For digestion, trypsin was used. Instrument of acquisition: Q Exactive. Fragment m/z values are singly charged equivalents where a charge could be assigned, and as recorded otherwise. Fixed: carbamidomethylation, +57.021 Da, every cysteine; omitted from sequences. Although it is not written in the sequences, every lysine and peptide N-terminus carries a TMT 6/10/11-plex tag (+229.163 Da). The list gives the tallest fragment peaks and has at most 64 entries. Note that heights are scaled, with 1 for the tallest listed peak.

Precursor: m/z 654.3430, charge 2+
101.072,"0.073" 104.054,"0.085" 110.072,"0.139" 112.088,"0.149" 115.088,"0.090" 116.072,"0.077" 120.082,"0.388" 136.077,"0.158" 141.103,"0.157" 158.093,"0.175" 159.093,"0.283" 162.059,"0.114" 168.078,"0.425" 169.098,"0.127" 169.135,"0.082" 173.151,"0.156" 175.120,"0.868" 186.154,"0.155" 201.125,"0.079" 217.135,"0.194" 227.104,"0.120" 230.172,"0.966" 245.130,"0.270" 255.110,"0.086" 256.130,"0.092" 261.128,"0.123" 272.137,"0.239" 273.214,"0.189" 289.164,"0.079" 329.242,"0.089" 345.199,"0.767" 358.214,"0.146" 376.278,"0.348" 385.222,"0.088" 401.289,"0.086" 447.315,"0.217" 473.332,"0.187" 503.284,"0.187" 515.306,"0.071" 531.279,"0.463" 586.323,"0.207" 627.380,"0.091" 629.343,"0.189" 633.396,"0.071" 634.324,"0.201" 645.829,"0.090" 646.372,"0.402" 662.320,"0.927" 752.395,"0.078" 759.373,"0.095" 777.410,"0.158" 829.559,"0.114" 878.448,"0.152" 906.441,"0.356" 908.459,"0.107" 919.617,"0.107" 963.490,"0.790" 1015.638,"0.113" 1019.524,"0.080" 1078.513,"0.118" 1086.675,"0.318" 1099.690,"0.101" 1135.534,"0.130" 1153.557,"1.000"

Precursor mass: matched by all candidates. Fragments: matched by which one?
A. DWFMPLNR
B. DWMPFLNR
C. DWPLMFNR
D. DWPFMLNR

Choice B, DWMPFLNR.

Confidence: 0.99
Peak identities: cleaved tag (230.172), b3 (662.320), y1 (175.120), y7 (963.490), b1 (345.199), b2 (531.279), y5 (646.372), imm(F) (120.082), b5 (906.441), imm(W) (159.093), internal-PF (245.130), y2-17 (272.137), a3 (634.324), internal-PF-28 (217.135), y5-17 (629.343), a2 (503.284), y1-17 (158.093), y6 (777.410), a5 (878.448), imm(R-17) (112.088), internal-PFL (358.214), b4 (759.373), precursor-17^2+ (645.829), y3-17 (385.222), imm(M) (104.054), b6 (1019.524), y2 (289.164)